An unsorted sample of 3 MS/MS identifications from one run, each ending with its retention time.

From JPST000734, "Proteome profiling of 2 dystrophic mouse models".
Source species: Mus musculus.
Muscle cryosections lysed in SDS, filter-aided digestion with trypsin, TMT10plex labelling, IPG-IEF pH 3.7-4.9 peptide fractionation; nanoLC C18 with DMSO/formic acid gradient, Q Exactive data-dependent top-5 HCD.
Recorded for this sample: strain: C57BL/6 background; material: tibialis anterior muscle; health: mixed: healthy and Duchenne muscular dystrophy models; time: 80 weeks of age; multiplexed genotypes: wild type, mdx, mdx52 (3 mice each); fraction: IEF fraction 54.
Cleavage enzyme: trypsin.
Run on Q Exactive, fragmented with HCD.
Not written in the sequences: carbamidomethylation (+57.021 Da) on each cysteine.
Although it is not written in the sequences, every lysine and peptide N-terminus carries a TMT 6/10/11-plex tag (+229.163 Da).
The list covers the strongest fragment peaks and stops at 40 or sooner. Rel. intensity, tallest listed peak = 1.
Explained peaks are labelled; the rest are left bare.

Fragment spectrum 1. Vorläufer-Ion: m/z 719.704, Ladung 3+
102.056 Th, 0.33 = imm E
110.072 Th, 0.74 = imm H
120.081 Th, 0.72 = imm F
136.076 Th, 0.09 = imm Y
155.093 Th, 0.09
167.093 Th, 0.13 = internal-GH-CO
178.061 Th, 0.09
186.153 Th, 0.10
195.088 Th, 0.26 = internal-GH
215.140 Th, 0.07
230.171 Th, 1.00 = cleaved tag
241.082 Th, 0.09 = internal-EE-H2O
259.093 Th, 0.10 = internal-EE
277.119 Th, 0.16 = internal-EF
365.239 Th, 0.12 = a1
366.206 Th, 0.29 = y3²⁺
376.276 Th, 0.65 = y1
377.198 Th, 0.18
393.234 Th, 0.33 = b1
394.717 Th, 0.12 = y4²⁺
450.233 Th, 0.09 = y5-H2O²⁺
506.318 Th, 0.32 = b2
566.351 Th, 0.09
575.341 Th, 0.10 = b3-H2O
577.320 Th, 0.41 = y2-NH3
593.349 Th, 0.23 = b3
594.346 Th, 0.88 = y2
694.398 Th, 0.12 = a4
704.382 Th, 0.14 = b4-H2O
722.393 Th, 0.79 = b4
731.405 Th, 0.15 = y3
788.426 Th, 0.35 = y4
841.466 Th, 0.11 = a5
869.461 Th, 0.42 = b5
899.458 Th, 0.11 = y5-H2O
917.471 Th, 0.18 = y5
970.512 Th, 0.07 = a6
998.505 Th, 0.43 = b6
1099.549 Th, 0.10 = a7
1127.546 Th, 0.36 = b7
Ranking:
1. YLSEFEEIEGHW(diox)K (0.90)
Recorded at 52.2 min

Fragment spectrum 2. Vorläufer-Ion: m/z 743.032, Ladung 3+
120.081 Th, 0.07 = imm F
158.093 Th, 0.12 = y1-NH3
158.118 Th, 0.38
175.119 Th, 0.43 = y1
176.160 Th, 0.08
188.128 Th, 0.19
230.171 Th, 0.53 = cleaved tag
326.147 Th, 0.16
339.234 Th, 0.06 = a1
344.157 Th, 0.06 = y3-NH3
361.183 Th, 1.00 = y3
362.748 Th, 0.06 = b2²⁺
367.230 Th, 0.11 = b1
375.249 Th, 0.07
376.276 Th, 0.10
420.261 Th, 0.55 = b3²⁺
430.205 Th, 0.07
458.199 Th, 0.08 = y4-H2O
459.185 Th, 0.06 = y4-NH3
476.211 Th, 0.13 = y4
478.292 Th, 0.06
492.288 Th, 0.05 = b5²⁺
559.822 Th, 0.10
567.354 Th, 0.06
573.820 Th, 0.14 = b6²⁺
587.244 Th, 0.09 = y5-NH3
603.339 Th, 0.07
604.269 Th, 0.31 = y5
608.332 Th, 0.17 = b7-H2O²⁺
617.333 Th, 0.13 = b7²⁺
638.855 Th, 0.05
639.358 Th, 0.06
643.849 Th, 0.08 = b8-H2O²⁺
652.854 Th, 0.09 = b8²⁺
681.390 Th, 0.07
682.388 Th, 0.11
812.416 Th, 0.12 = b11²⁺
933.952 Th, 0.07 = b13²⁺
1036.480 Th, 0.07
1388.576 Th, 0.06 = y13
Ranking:
1. HKDGSYSAFGDQN(deam)GER (0.99)
Recorded at 21.0 min

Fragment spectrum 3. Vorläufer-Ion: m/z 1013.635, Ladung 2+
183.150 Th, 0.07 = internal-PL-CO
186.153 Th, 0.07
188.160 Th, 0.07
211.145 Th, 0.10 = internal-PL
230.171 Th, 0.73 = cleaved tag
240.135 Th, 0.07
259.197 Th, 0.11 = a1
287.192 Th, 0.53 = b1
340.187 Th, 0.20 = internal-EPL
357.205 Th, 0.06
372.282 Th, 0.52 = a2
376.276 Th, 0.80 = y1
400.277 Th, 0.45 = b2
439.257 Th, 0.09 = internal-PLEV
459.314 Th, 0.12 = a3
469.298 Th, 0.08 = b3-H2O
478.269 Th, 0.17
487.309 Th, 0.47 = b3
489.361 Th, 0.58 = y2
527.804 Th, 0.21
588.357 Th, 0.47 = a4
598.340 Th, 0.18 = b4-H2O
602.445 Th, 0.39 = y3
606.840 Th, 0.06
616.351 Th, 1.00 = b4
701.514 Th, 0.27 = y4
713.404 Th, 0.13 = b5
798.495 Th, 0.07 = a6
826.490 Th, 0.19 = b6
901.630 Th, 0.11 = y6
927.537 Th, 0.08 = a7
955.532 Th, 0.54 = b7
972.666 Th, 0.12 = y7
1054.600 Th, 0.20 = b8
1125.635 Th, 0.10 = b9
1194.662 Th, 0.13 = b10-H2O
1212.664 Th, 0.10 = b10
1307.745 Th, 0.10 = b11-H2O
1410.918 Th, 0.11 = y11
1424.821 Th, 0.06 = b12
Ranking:
1. GISEPLEVASIVIIK (0.99)
Recorded at 59.2 min